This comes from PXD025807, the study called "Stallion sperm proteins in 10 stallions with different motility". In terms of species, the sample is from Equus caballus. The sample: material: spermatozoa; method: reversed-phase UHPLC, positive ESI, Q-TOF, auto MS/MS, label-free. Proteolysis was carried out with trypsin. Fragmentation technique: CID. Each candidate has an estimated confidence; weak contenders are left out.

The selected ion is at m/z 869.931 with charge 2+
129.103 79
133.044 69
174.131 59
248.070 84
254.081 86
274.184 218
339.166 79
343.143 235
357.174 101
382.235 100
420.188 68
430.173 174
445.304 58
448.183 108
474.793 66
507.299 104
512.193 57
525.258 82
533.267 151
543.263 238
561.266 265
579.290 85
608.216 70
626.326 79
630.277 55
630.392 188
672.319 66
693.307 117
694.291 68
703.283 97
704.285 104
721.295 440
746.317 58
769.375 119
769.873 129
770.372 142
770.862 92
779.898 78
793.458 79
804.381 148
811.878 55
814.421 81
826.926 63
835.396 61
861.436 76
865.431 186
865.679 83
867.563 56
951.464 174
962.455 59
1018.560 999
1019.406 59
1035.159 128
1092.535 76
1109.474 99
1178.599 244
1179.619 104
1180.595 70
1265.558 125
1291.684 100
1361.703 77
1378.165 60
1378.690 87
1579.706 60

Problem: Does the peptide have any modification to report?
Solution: Yes - carbamidomethylation on C3 and carbamidomethylation on C6.

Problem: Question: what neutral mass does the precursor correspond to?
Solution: It comes to 1737.847 Da, via (m/z − 1.00728) × 2.

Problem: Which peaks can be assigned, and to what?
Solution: {"274.18": "y2 +VR", "630.39": "y6", "793.46": "y7 +Y", "1018.56": "y9 +PQ", "1178.60": "y10 +C[Carbamidomethyl]", "1291.68": "y11 +L", "1378.69": "y12 +S", "769.87": "y13 2+ +C[Carbamidomethyl]", "448.18": "b4", "561.27": "b5 +L", "721.30": "b6 +C[Carbamidomethyl]", "1109.47": "b9 +PQY", "1361.70": "y12-NH3", "804.38": "y14-H2O 2+", "343.14": "b3-H2O", "430.17": "b4-H2O", "543.26": "b5-H2O", "703.28": "b6-H2O", "420.19": "a4", "693.31": "a6", "861.44": "parent-NH3 2+", "248.07": "int. SC[Carbamidomethyl]", "133.04": "immonium C(cam)", "770.37": "y13 2+ M+1"}

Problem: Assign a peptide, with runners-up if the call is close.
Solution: LSC[Carbamidomethyl]SLC[Carbamidomethyl]PQYSVAVVR
Chance of being right: 99%
Next best: none found

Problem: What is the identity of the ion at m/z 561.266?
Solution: m/z 561.266, ion b5, the first 5 residues (LSCSL), charge 1+.

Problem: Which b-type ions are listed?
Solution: b4, b5, b6 and b9.

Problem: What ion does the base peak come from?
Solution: The m/z 1018.560 peak is y9, meaning the last 9 residues (PQYSVAVVR), charge 1+.

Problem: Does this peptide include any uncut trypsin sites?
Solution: Missed sites: 0.